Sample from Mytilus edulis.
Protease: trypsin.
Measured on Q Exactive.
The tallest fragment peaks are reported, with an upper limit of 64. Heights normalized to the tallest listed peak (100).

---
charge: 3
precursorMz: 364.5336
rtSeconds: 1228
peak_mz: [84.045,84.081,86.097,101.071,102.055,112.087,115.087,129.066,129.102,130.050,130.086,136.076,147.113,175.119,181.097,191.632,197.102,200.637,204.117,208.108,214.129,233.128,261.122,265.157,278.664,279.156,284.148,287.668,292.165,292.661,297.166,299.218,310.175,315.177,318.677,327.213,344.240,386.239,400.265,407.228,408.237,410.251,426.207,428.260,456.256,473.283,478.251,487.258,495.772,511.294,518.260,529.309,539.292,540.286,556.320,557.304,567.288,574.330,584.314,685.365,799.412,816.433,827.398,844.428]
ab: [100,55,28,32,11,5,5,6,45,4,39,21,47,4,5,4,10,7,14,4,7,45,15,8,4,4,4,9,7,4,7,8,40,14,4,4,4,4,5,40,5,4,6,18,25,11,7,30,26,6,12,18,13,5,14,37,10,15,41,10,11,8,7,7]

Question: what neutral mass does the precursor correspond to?
Subtract 1.00728 from the m/z and multiply the result by 3: 1090.579 Da.

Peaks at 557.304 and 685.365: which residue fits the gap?
The gap equals 128.061 and corresponds to glutamine (Q), which has a residue mass of 128.059.

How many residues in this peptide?
9 residues in total.

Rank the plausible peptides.
TGRLEQPYK [99%]

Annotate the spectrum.
- 147.113: y_1
- 310.175: y_2
- 407.228: y_3
- 204.117: y_3++
- 495.772: y_8++
- 315.177: b_3
- 428.260: b_4
- 557.304: b_5
- 279.156: b_5++
- 685.365: b_6
- 129.102: y_1-H2O
- 130.086: y_1-NH3
- 292.165: y_2-H2O
- 518.260: y_4-NH3
- 487.258: y_8-NH3++
- 297.166: b_3-H2O
- 410.251: b_4-H2O
- 539.292: b_5-H2O
- 400.265: a_4
- 529.309: a_5
- 327.213: internal GRL
- 456.256: internal GRLE
- 84.045: immonium E-H2O
- 84.081: immonium K-NH3
- 86.097: immonium L/I
- 101.071: immonium Q
- 102.055: immonium E
- 112.087: immonium R-NH3
- 136.076: immonium Y